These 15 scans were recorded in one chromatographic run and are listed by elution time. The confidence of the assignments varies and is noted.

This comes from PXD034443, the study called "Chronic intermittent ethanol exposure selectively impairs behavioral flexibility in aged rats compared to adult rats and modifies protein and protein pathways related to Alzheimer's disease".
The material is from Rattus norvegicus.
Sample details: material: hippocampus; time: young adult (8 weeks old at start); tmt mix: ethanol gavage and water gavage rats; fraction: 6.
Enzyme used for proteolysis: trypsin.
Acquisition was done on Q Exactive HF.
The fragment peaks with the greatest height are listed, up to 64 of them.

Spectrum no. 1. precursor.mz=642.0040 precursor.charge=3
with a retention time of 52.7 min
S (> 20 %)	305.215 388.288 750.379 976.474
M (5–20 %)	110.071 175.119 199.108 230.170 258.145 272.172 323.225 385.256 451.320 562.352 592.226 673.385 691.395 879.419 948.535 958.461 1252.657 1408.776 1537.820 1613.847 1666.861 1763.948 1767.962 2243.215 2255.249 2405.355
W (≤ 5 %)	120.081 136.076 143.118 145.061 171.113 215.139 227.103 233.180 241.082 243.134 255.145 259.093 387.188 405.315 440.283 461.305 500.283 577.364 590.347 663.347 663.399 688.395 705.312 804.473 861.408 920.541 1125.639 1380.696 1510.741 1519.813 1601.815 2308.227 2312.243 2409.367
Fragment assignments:
| m/z | ion |
|---|---|
| 175.119 | y1 |
| 272.172 | y2 |
| 385.256 | y3 |
| 500.283 | y4 |
| 663.347 | y5 |
| 750.379 | y6 |
| 879.419 | y7 |
| 976.474 | y8 |
| 1408.776 | y9 |
| 1537.820 | y10 |
| 1666.861 | y11 |
| 145.061 | b2 |
| 258.145 | b3 |
| 387.188 | b4 |
| 948.535 | b6 |
| 255.145 | y2-NH3 |
| 861.408 | y7-H2O |
| 958.461 | y8-H2O |
| 1519.813 | y10-H2O |
| 920.541 | a6 |
| 143.118 | int(GL-CO) |
| 171.113 | int(GL) |
| 199.108 | int(PE-CO) |
| 215.139 | int(LE-CO) |
| 227.103 | int(PE) |
| 241.082 | int(EE-H2O) |
| 243.134 | int(LE) |
| 259.093 | int(EE) |
| 562.352 | int(EK(+304.21)) |
| 592.226 | int(PESYD) |
| 673.385 | int(EEK(+304.21)-H2O) |
| 691.395 | int(EEK(+304.21)) |
| 705.312 | int(PESYDI) |
| 136.076 | imm. Y |
| 305.215 | whole tag |
Sequences that fit:
#1 SGLEEK(+304.21)PESYDIPR, 0.99

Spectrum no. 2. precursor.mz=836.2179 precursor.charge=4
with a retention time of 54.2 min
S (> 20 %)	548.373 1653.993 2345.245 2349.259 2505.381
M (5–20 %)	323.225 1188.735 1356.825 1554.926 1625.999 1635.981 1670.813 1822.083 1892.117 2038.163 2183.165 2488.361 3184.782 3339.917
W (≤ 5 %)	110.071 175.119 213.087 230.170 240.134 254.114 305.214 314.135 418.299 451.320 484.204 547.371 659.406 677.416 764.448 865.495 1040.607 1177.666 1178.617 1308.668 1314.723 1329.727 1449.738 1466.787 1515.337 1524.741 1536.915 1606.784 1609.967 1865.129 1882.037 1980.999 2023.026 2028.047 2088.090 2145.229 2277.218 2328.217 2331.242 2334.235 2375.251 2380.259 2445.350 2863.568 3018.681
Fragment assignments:
| m/z | ion |
|---|---|
| 451.320 | y1 |
| 548.373 | y2 |
| 677.416 | y3 |
| 764.448 | y4 |
| 865.495 | y5 |
| 1178.617 | y8 |
| 1449.738 | y11 |
| 1188.735 | b5 |
| 1356.825 | b7 |
| 1554.926 | b9 |
| 1653.993 | b10 |
| 1822.083 | b12 |
| 659.406 | y3-H2O |
| 1536.915 | b9-H2O |
| 1635.981 | b10-H2O |
| 1625.999 | a10 |
| 240.134 | int(PAA) |
| 314.135 | int(PDT) |
| 484.204 | int(PSSPD) |
| 110.071 | imm. H |
| 305.214 | whole tag |
Sequences that fit:
#1 (+304.21)-HSNLK(+304.21)PAPTVPAAPSSPDTTSEPK(+304.21), 0.99

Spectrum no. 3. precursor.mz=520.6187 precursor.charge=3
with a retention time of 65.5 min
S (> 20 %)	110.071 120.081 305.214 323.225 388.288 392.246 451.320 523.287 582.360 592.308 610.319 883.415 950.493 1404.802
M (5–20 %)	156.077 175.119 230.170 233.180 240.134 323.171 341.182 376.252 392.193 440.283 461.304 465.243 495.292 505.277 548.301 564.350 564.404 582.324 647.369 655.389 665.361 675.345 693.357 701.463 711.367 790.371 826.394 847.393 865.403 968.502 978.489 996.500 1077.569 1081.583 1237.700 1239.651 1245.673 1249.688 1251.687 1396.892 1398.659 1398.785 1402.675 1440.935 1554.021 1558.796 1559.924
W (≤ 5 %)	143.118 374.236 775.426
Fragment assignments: no ion series assigned
Sequences that fit: unidentified

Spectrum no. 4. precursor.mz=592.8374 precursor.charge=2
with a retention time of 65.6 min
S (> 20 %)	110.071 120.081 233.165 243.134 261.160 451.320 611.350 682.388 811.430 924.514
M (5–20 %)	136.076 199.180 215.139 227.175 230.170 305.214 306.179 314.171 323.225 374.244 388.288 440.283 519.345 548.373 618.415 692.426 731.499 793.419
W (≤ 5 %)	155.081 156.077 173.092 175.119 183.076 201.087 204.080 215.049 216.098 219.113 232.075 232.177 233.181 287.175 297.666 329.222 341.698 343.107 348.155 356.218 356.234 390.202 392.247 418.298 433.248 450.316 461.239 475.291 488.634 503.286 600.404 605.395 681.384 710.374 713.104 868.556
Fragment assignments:
| m/z | ion |
|---|---|
| 451.320 | y1 |
| 611.350 | y2 |
| 682.388 | y3 |
| 811.430 | y4 |
| 924.514 | y5 |
| 261.160 | b2 |
| 374.244 | b3 |
| 503.286 | b4 |
| 793.419 | y4-H2O |
| 356.234 | b3-H2O |
| 233.165 | a2 |
| 475.291 | a4 |
| 173.092 | int(EA-CO) |
| 183.076 | int(EA-H2O) |
| 199.180 | int(LL-CO) |
| 201.087 | int(EA) |
| 204.080 | int(AC(+57.02)-CO) |
| 215.139 | int(LE-CO) |
| 227.175 | int(LL) |
| 232.075 | int(AC(+57.02)) |
| 243.134 | int(LE) |
| 314.171 | int(LEA) |
| 356.218 | int(LLE) |
| 120.081 | imm. F |
| 305.214 | whole tag |
Sequences that fit:
#1 FLLEAC(+57.02)K(+304.21), 0.85
#2 FLIEAC(+57.02)K(+304.21), 0.10

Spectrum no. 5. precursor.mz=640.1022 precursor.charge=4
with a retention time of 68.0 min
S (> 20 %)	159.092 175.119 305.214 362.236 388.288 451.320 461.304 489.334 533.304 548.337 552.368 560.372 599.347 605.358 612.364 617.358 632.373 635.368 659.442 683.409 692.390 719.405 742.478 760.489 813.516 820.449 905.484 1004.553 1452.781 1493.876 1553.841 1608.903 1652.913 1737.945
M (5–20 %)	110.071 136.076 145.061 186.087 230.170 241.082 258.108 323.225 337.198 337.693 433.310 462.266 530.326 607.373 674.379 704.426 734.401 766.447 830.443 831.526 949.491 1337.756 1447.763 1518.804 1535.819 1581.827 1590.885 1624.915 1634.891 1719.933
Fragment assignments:
| m/z | ion |
|---|---|
| 175.119 | y1 |
| 462.266 | y4 |
| 533.304 | y5 |
| 632.373 | y6 |
| 719.405 | y7 |
| 905.484 | y8 |
| 1004.553 | y9 |
| 1493.876 | y11 |
| 1608.903 | y12 |
| 1737.945 | y13 |
| 362.236 | b1 |
| 461.304 | b2 |
| 548.337 | b3 |
| 635.368 | b4 |
| 692.390 | b5 |
| 820.449 | b6 |
| 949.491 | b7 |
| 1553.841 | b10 |
| 1652.913 | b11 |
| 1590.885 | y12-H2O |
| 1719.933 | y13-H2O |
| 530.326 | b3-H2O |
| 617.358 | b4-H2O |
| 674.379 | b5-H2O |
| 1535.819 | b10-H2O |
| 1634.891 | b11-H2O |
| 433.310 | a2 |
| 607.373 | a4 |
| 1624.915 | a11 |
| 145.061 | int(SG) |
| 186.087 | int(GQ) |
| 258.108 | int(QE) |
| 605.358 | int(N(+0.98)GK(+304.21)) |
| 704.426 | int(N(+0.98)GK(+304.21)V) |
| 734.401 | int(EN(+0.98)GK(+304.21)) |
| 159.092 | imm. W |
| 305.214 | whole tag |
Sequences that fit:
#1 (+304.21)-GVSSGQEN(+0.98)GK(+304.21)VWSVASTVR, 0.98

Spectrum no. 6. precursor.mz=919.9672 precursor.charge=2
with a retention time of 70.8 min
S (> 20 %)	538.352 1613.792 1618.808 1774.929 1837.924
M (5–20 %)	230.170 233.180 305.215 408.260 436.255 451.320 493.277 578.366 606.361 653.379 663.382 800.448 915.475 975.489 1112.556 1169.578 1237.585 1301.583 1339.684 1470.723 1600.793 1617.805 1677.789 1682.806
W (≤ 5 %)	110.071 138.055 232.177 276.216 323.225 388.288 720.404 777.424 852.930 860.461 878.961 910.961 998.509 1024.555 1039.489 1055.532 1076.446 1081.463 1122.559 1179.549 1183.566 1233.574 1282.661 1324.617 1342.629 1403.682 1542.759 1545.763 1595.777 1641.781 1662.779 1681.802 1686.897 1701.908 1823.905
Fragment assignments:
| m/z | ion |
|---|---|
| 451.320 | y1 |
| 538.352 | y2 |
| 653.379 | y3 |
| 800.448 | y4 |
| 915.475 | y5 |
| 1233.574 | y9 |
| 1403.682 | y11 |
| 436.255 | b1 |
| 493.277 | b2 |
| 606.361 | b3 |
| 663.382 | b4 |
| 720.404 | b5 |
| 777.424 | b6 |
| 1039.489 | b8 |
| 1301.583 | b10 |
| 998.509 | y6-CH4SO |
| 1055.532 | y7-CH4SO |
| 1112.556 | y8-CH4SO |
| 1169.578 | y9-CH4SO |
| 1282.661 | y10-CH4SO |
| 1339.684 | y11-CH4SO |
| 860.461 | b7-CH4SO |
| 975.489 | b8-CH4SO |
| 1122.559 | b9-CH4SO |
| 1237.585 | b10-CH4SO |
| 1324.617 | b11-CH4SO |
| 408.260 | a1 |
| 578.366 | a3 |
| 910.961 | p-H2O++ |
| 305.215 | whole tag |
Sequences that fit:
#1 (+304.21)-MGLGGGM(+15.99)DFDSK(+304.21), 0.99

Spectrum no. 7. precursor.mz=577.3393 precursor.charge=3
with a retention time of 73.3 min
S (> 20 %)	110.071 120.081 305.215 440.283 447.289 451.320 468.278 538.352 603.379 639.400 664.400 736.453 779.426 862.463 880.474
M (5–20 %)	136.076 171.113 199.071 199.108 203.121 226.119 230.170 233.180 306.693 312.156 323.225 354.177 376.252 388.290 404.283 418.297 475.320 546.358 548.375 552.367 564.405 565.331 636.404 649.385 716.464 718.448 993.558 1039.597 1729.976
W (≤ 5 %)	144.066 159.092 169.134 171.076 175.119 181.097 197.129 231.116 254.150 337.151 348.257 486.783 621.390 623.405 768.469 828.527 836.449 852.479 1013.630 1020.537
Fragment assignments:
| m/z | ion |
|---|---|
| 451.320 | y1 |
| 538.352 | y2 |
| 639.400 | y3 |
| 736.453 | y4 |
| 468.278 | b1 |
| 565.331 | b2 |
| 664.400 | b3 |
| 779.426 | b4 |
| 880.474 | b5 |
| 993.558 | b6 |
| 621.390 | y3-H2O |
| 718.448 | y4-H2O |
| 862.463 | b5-H2O |
| 440.283 | a1 |
| 636.404 | a3 |
| 852.479 | a5 |
| 169.134 | int(PV-CO) |
| 171.113 | int(PT-CO) |
| 181.097 | int(PT-H2O) |
| 197.129 | int(PV) |
| 199.108 | int(PT) |
| 312.156 | int(PVD) |
| 136.076 | imm. Y |
| 305.215 | whole tag |
Sequences that fit:
#1 (+304.21)-YPVDTLPTSK(+304.21) with an M+1 precursor, 0.99

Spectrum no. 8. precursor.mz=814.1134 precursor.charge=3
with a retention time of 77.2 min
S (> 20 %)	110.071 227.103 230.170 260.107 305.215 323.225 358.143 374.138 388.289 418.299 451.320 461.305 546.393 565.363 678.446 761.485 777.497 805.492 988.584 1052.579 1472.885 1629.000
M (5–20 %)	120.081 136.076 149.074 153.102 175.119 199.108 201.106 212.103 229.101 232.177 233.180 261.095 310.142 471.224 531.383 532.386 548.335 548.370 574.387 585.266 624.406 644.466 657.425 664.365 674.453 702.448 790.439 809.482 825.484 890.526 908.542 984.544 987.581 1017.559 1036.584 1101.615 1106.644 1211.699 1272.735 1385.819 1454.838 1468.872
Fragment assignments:
| m/z | ion |
|---|---|
| 451.320 | y1 |
| 565.363 | y2 |
| 678.446 | y3 |
| 809.482 | y4 |
| 260.107 | b2 |
| 805.492 | b4 |
| 548.335 | y2-NH3 |
| 777.497 | a4 |
| 358.143 | int(PEM) |
| 374.138 | int(PM(+15.99)E) |
| 471.224 | int(PEML) |
| 674.453 | int(QLK(+304.21)) |
| 305.215 | whole tag |
Sequences that fit:
#1 MQLK(+304.21)PM(+15.99)EINPEMLNK(+304.21), 0.45
#2 MQLK(+304.21)PMEINPEM(+15.99)LNK(+304.21), 0.40

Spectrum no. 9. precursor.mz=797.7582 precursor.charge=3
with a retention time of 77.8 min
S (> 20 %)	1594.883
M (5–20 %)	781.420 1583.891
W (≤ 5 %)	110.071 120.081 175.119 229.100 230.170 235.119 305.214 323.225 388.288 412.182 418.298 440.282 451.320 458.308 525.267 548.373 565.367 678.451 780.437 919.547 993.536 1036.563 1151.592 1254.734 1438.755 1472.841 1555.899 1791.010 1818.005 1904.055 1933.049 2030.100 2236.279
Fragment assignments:
| m/z | ion |
|---|---|
| 418.298 | b1 |
| 565.367 | b2 |
| 678.451 | b3 |
| 1036.563 | b6 |
| 1151.592 | b7 |
| 1583.891 | b8 |
| 1818.005 | b10 |
| 1555.899 | a8 |
| 110.071 | imm. H |
| 120.081 | imm. F |
| 305.214 | whole tag |
Sequences that fit:
#1 (+304.21)-LFLNEDDK(+304.21)PHNPMVN, 0.90

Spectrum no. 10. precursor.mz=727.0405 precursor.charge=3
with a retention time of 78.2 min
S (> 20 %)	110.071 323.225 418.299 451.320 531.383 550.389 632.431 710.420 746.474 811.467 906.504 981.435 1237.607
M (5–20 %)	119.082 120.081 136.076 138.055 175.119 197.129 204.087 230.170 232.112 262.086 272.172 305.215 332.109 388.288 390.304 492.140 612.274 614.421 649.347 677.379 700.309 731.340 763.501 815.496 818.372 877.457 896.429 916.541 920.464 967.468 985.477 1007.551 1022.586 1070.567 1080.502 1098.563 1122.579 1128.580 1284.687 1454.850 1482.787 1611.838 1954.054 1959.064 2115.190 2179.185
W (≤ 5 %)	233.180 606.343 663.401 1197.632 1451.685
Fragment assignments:
| m/z | ion |
|---|---|
| 451.320 | y1 |
| 550.389 | y2 |
| 710.420 | y3 |
| 811.467 | y4 |
| 418.299 | b1 |
| 531.383 | b2 |
| 632.431 | b3 |
| 746.474 | b4 |
| 906.504 | b5 |
| 1007.551 | b6 |
| 1122.579 | b7 |
| 1237.607 | b8 |
| 614.421 | b3-H2O |
| 1451.685 | b10-H2O |
| 390.304 | a1 |
| 262.086 | int(C(+57.02)T) |
| 332.109 | int(TDD) |
| 492.140 | int(C(+57.02)TDD) |
| 305.215 | whole tag |
Sequences that fit:
#1 (+304.21)-ILTNC(+57.02)TDDMTC(+57.02)VK(+304.21), 0.99

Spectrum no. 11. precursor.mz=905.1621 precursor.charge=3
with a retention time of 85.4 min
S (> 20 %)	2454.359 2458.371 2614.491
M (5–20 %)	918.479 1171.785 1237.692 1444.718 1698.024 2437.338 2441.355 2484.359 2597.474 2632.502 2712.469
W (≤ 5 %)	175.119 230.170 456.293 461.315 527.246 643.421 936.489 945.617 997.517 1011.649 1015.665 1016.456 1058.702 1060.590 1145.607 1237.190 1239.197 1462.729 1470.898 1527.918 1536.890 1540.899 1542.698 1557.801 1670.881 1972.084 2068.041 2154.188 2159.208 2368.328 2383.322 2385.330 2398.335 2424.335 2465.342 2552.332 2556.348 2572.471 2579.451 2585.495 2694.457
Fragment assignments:
| m/z | ion |
|---|---|
| 175.119 | y1 |
| 456.293 | y4 |
| 945.617 | y6 |
| 1058.702 | y7 |
| 1171.785 | y8 |
| 1470.898 | y11 |
| 1527.918 | y12 |
| 1698.024 | y14 |
| 461.315 | b1 |
| 1016.456 | b5 |
| 1542.698 | b11 |
| 643.421 | b3-H3PO4 |
| 918.479 | b5-H3PO4 |
| 1145.607 | b8-H3PO4 |
| 1444.718 | b11-H3PO4 |
| 1557.801 | b12-H3PO4 |
| 1670.881 | b13-H3PO4 |
Sequences that fit:
#1 (+304.21)-RLS(+79.97)C(+57.02)DGLGPSDLLGK(+304.21)PLAR, 0.95

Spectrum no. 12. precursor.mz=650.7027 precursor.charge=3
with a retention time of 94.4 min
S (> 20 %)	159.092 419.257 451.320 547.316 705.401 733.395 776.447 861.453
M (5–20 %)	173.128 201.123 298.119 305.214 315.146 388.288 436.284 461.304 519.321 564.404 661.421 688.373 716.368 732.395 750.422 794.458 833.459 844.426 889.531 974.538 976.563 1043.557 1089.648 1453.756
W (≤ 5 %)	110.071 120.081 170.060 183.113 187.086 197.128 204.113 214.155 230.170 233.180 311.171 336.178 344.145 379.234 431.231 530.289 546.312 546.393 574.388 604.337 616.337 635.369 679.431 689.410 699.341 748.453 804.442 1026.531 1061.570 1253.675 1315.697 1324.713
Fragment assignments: no ion series assigned
Sequences that fit: no confident match

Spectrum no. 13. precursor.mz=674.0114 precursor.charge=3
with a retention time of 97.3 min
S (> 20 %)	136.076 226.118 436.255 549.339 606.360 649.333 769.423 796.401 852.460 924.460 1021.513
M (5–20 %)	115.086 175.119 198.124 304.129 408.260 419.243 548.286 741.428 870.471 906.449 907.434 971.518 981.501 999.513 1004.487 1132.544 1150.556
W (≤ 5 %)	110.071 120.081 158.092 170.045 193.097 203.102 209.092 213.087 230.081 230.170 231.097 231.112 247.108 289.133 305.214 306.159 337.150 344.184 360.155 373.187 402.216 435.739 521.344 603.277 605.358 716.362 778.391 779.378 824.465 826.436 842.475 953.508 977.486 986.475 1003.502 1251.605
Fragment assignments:
| m/z | ion |
|---|---|
| 175.119 | y1 |
| 306.159 | y2 |
| 419.243 | y3 |
| 548.286 | y4 |
| 649.333 | y5 |
| 796.401 | y6 |
| 924.460 | y7 |
| 1021.513 | y8 |
| 1150.556 | y9 |
| 1251.605 | y10 |
| 436.255 | b1 |
| 549.339 | b2 |
| 606.360 | b3 |
| 769.423 | b4 |
| 870.471 | b5 |
| 999.513 | b6 |
| 158.092 | y1-NH3 |
| 289.133 | y2-NH3 |
| 402.216 | y3-NH3 |
| 778.391 | y6-H2O |
| 779.378 | y6-NH3 |
| 906.449 | y7-H2O |
| 907.434 | y7-NH3 |
| 1003.502 | y8-H2O |
| 1004.487 | y8-NH3 |
| 1132.544 | y9-H2O |
| 852.460 | b5-H2O |
| 981.501 | b6-H2O |
| 408.260 | a1 |
| 521.344 | a2 |
| 741.428 | a4 |
| 842.475 | a5 |
| 971.518 | a6 |
| 198.124 | int(PQ-CO) |
| 203.102 | int(TE-CO) |
| 213.087 | int(TE-H2O) |
| 226.118 | int(PQ) |
| 231.097 | int(TE) |
| 344.184 | int(TEL) |
| 373.187 | int(PQF) |
| 603.277 | int(PQFTE) |
| 716.362 | int(PQFTEL) |
| 120.081 | imm. F |
| 136.076 | imm. Y |
| 305.214 | whole tag |
Sequences that fit:
#1 (+304.21)-MLGYTEPQFTELMR, 0.99

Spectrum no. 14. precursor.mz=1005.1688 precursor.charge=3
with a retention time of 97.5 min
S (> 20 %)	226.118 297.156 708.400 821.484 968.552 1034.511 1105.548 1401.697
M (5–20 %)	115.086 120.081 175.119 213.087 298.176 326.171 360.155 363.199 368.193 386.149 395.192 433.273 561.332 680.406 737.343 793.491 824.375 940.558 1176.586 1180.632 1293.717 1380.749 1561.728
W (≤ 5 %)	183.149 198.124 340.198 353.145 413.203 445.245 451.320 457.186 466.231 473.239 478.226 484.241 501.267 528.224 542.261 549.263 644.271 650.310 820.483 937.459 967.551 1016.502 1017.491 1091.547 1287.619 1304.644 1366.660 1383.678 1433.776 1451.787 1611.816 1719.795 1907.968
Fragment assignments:
| m/z | ion |
|---|---|
| 175.119 | y1 |
| 363.199 | y3 |
| 478.226 | y4 |
| 549.263 | y5 |
| 650.310 | y6 |
| 737.343 | y7 |
| 824.375 | y8 |
| 937.459 | y9 |
| 1034.511 | y10 |
| 1105.548 | y11 |
| 1176.586 | y12 |
| 1304.644 | y13 |
| 1401.697 | y14 |
| 1561.728 | y15 |
| 1719.795 | y17 |
| 433.273 | b1 |
| 561.332 | b2 |
| 708.400 | b3 |
| 821.484 | b4 |
| 968.552 | b5 |
| 1180.632 | b7 |
| 1293.717 | b8 |
| 1380.749 | b9 |
| 1451.787 | b10 |
| 1611.816 | b11 |
| 1907.968 | b14 |
| 1016.502 | y10-H2O |
| 1017.491 | y10-NH3 |
| 1287.619 | y13-NH3 |
| 1383.678 | y14-H2O |
| 1433.776 | b10-H2O |
| 680.406 | a3 |
| 793.491 | a4 |
| 940.558 | a5 |
| 198.124 | int(PQ-CO) |
| 213.087 | int(PD) |
| 226.118 | int(PQ) |
| 297.156 | int(PQA) |
| 298.176 | int(PLS) |
| 326.171 | int(PDI) |
| 360.155 | int(FPD) |
| 368.193 | int(PQAA) |
| 386.149 | int(C(+57.02)PQ) |
| 413.203 | int(PDIS) |
| 457.186 | int(AC(+57.02)PQ) |
| 473.239 | int(IFPD) |
| 484.241 | int(PDISA) |
| 644.271 | int(PDISAC(+57.02)) |
| 120.081 | imm. F |
Sequences that fit:
#1 (+304.21)-QQFIFPDISAC(+57.02)PQAAPLSSTADSTR with an M+1 precursor, 0.90

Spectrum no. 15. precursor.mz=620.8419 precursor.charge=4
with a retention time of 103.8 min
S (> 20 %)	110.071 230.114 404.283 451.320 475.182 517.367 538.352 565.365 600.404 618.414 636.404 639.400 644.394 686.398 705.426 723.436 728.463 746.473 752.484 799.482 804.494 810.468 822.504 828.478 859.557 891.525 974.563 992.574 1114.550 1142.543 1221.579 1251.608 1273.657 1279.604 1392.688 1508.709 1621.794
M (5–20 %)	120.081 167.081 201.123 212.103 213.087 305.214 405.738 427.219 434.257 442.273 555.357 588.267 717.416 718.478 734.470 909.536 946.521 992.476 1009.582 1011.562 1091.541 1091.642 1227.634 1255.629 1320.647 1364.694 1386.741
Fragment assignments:
| m/z | ion |
|---|---|
| 451.320 | y1 |
| 442.273 | b1 |
| 555.357 | b2 |
| 686.398 | b3 |
| 799.482 | b4 |
| 1011.562 | b6 |
| 1273.657 | b8 |
| 1386.741 | b9 |
| 110.071 | imm. H |
| 120.081 | imm. F |
| 305.214 | whole tag |
Sequences that fit:
#1 (+304.21)-HLMLPDFDLLEDIGN(+0.98)K(+304.21) with an M+1 precursor, 0.75
#2 (+304.21)-HLMLPDFDLLEDIGNK(+304.21) with an M+2 precursor, 0.15